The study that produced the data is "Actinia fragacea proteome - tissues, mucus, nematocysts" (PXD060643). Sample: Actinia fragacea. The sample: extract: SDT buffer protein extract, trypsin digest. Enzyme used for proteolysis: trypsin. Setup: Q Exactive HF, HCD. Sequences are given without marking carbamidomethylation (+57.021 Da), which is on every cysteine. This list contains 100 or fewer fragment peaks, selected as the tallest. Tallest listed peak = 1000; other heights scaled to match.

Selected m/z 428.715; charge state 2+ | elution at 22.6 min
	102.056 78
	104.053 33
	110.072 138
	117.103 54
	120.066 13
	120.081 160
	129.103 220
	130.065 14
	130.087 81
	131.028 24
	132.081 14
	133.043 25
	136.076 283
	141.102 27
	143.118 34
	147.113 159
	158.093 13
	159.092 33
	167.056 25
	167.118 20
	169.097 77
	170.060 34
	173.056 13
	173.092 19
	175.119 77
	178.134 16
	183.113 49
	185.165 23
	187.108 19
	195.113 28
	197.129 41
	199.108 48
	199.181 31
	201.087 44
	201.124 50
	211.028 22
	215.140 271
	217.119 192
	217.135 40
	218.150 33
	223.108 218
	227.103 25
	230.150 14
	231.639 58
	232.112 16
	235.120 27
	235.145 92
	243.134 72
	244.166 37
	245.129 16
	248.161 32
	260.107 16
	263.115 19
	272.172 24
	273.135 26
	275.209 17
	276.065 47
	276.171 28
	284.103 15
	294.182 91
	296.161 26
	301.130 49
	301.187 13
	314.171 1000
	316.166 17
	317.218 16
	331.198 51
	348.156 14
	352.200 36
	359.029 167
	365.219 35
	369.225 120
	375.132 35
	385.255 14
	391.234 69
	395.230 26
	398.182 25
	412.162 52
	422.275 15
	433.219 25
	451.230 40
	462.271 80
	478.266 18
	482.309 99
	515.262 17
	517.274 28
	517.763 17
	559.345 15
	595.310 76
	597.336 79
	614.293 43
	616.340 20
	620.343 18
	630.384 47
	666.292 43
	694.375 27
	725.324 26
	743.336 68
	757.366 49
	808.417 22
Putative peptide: IEYHPPT 99%
Calculated mass: 855.4127 Da
Matched intensity: 38%
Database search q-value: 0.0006
Protein: C-type mannose receptor 2-like (LOC116298774, A0A6P8IC09)
Order taken from the database: none
Peak annotations:
120.066,y1+
217.119,y2+
314.171,y3+
451.230,y4+
614.293,y5+
743.336,y6+
243.134,b2+
102.056,y1-H2O+
199.108,y2-H2O+
296.161,y3-H2O+
433.219,y4-H2O+
725.324,y6-H2O+
215.140,a2+
398.182,internal-YHP
110.072,imm H
136.076,imm Y